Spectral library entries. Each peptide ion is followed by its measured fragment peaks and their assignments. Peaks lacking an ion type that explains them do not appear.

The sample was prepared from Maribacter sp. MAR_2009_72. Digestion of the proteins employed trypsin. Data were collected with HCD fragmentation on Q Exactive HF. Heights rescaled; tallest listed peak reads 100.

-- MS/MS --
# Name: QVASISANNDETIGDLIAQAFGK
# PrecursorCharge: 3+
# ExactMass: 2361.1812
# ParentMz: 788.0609
Product m/z	height %	ion
187.109	15	y2-NH3
200.139	17	a2
204.134	36	y2
228.134	23	b2
271.139	17	internal AQA
282.143	32	b3-NH3
286.140	26	internal IGD
351.205	24	y3
369.176	41	b4-NH3
422.240	34	y4
482.264	24	b5-NH3
533.273	22	y5-NH3
550.298	25	y5
621.337	77	y6
734.417	36	y7
847.503	17	y8
923.451	15	y18-H2O++
962.525	26	y9
1019.553	100	y10
1032.499	16	y20++
1132.628	22	y11
1233.675	19	y12
Probability: 0.90

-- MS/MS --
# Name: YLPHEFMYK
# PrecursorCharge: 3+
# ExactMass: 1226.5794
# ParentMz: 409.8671
Product m/z	height %	ion
86.097	51	L/I immonium
102.055	4	E immonium
104.052	3	M immonium
110.071	14	H immonium
120.081	28	F immonium
129.102	27	y1-H2O
130.086	11	y1-NH3
136.076	100	Y immonium
147.113	17	y1
249.159	27	a2
267.110	3	internal HE
310.175	8	y2
364.162	3	internal PHE
414.177	3	internal HEF
427.697	19	y6++
441.216	4	y3
476.223	12	y7++
545.216	5	internal HEFM
588.283	3	y4
642.271	3	internal PHEFM
717.324	8	y5
854.381	6	y6
Probability: 0.99

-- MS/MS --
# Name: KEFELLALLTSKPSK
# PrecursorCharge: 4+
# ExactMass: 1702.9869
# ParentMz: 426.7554
Product m/z	height %	ion
120.081	22	F immonium
129.102	61	y1-H2O
130.086	7	y1-NH3
147.113	16	y1
157.134	100	internal LA-CO
185.128	76	internal LA
187.144	8	internal LT-CO
197.129	5	internal LT-H2O
199.180	40	internal LL-CO
215.139	9	internal LT
216.134	23	y2-H2O
227.175	20	internal LL
234.145	10	y2
240.134	12	b2-H2O
249.124	6	internal EF-CO
258.144	24	b2
277.117	9	internal EF
298.213	24	internal LLA
313.186	10	y3-H2O
315.185	4	y6-H2O++
317.182	6	internal TSK
324.189	11	y6++
331.198	63	y3
353.224	8	y10+++
371.724	9	y7-H2O++
380.730	37	y7++
387.198	10	b3-H2O
390.201	9	internal FEL
405.212	17	b3
406.160	6	internal EFE
437.275	31	y8++
459.293	10	y4
463.788	8	y9-H2O++
472.792	37	y9++
516.241	16	b4-H2O
529.332	19	y10++
534.255	62	b4
546.324	36	y5
629.337	27	b5-H2O
742.442	14	y7-H2O
760.455	95	y7
873.546	19	y8
944.582	8	y9
Probability: 0.99

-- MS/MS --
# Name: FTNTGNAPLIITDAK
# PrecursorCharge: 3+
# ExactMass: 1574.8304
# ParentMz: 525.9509
Product m/z	height %	ion
120.081	45	F immonium
129.102	30	y1-H2O
130.086	19	y1-NH3
147.112	28	y1
200.140	13	y2-H2O
201.122	13	y2-NH3
218.150	64	y2
221.127	15	a2
249.122	11	b2
324.227	17	internal PLI
330.166	9	internal ITD
333.175	24	y3
345.156	9	b3-H2O
401.201	11	internal ITDA
434.223	68	y4
435.769	21	y8++
547.307	79	y5
618.256	13	b6-NH3
635.276	19	b6
653.389	9	internal PLIITD
660.392	100	y6
688.301	19	b7-H2O
689.290	32	b7-NH3
706.309	38	b7
773.475	41	y7
870.528	49	y8
Probability: 0.99

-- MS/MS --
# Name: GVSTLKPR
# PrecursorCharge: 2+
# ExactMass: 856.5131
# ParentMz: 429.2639
Product m/z	height %	ion
70.066	5	P immonium
72.081	17	V immonium
84.081	24	K-NH3 immonium
86.097	11	L/I immonium
112.086	4	R-NH3 immonium
129.102	100	a2
157.096	23	b2
175.118	8	y1
189.087	5	internal ST
257.181	4	y4++
272.172	14	y2
307.702	15	y5++
327.165	10	b4-H2O
342.216	7	y6-H2O++
345.175	4	b4
351.218	46	y6++
400.265	19	y3
513.348	20	y4
614.394	10	y5
701.427	20	y6
Probability: 0.99